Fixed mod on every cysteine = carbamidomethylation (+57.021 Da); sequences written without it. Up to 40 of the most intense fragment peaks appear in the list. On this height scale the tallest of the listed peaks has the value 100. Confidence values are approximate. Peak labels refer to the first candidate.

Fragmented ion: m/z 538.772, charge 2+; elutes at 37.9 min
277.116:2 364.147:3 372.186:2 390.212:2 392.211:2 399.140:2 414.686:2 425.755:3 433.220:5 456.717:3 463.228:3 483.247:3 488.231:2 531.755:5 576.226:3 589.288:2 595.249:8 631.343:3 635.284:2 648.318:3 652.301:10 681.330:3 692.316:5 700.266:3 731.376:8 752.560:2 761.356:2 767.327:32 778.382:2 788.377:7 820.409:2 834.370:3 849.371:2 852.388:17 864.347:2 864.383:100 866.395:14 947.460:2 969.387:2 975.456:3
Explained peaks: 390.212 is y3 +TNR, 652.301 is y5 +FD, 767.327 is y6 +D, 864.383 is y7 +P, 788.377 is b7, 364.147 is FDT internal, 576.226 is PDFDT internal
Assignment: IVPDFDTNR
Estimated confidence: confident
Modified residues: none
Cleavages seen: 5 of 8
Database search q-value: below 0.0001
Precursor neutral mass: 1075.529 Da
Residues whose order the peaks leave open: I1-V2, F5-D6, N8-R9

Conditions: Organism(s): Flavobacterium johnsoniae. Sample conditions: medium: CYE medium. Peptides were generated by digestion with trypsin. Instrument for these spectra: timsTOF Pro.